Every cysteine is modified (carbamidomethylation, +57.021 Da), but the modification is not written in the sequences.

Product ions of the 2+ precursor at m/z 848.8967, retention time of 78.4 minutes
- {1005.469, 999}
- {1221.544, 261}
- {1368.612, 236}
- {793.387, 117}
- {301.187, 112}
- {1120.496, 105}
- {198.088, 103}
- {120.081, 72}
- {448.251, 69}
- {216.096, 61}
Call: GTGLFTDPDASETMVR, 0.90
Chemical formula: C71H113N19O27S | Error: +0.9 ppm | Explained intensity: 92% | Bond coverage: 6 of 15 | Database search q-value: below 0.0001 | Order not shown by the fragments: G1-G3, P8-D9, A10-R16
Fragment assignments: y9 at 1005.47, y11 at 1221.54, y12 at 1368.61, y7 at 793.39, y10 at 1120.50, b3-H2O at 198.09, immonium F at 120.08, b3 at 216.10

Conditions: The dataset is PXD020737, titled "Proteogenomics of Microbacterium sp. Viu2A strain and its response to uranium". The analysed material came from Microbacterium sp. Sample conditions: strain: Viu2A. The digest was prepared with trypsin. Measured on Q Exactive HF.